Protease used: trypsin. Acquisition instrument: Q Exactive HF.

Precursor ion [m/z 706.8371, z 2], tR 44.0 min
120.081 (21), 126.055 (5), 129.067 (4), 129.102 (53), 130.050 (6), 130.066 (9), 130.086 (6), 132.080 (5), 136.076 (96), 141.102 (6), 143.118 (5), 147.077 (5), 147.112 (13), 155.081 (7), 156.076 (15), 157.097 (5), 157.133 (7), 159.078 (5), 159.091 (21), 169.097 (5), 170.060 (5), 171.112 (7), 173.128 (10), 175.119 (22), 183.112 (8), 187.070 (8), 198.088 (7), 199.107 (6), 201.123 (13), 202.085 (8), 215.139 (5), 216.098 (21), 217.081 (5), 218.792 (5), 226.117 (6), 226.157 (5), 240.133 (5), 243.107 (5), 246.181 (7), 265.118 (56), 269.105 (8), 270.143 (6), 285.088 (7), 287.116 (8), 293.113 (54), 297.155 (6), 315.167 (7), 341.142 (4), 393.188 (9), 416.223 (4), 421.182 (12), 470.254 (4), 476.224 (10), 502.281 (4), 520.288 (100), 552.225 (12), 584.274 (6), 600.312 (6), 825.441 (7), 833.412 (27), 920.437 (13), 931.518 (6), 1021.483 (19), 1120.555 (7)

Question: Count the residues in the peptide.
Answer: The peptide is 12 residues long.

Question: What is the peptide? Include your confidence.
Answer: YEVTSPTDPTFR (99%)

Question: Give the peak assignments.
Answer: 175.119 y1, 520.288 y4, 833.412 y7, 920.437 y8, 1021.483 y9, 1120.555 y10, 293.113 b2, 502.281 y4-H2O, 265.118 a2, 171.112 int. PT-CO, 173.128 int. VT-CO, 183.112 int. VT-H2O, 199.107 int. PT, 201.123 int. VT, 217.081 int. TD, 120.081 imm. F, 136.076 imm. Y

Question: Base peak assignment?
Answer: m/z 520.288 represents y4, namely the last 4 residues (PTFR), charge 1+.